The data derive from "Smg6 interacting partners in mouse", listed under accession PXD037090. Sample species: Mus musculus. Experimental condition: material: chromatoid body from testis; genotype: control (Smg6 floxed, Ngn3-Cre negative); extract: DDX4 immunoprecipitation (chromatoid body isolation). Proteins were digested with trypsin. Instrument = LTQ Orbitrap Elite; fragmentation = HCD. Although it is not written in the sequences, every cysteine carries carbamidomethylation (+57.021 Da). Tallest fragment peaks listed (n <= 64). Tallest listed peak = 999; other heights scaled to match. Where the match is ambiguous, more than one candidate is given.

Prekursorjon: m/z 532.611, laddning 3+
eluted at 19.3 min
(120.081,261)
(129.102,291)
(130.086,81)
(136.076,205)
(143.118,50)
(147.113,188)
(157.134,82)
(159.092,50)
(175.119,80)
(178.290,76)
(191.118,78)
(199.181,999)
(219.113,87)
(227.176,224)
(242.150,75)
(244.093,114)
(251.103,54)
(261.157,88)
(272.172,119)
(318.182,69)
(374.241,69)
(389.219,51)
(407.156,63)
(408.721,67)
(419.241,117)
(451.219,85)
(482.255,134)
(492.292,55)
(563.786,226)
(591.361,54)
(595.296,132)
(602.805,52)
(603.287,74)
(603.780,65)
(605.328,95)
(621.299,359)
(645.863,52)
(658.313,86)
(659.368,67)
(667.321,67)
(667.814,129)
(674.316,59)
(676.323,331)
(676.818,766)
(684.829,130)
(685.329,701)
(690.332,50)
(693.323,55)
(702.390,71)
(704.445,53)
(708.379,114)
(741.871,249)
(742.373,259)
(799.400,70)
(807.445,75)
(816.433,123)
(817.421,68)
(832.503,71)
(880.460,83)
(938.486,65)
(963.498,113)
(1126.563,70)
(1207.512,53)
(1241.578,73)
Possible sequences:
1. LLQDYFNGRDLNK 99%
Molecular formula: C71H110N20O22
Calculated mass: 1594.8104 Da
Share of listed intensity explained: 69%
Cleavages seen: 10 of 12
Observed mass: 1594.811 Da
Residues the ladder does not order: G8-D10
Ion assignments: [(120.081, "immonium F"), (129.102, "y1-H2O"), (130.086, "y1-NH3"), (136.076, "immonium Y"), (147.113, "y1"), (199.181, "a2"), (227.176, "b2"), (242.150, "LQ internal"), (244.093, "QD internal"), (261.157, "y2"), (374.241, "y3"), (407.156, "QDY internal"), (408.721, "y7^2"), (482.255, "y8^2"), (563.786, "y9^2"), (603.287, "b10-NH3^2"), (621.299, "y10^2"), (676.323, "y11-H2O^2"), (676.818, "y11-NH3^2"), (685.329, "y11^2"), (702.390, "y6"), (741.871, "y12^2"), (742.373, "y12^2+i"), (799.400, "y7-NH3"), (816.433, "y7"), (963.498, "y8"), (1126.563, "y9")]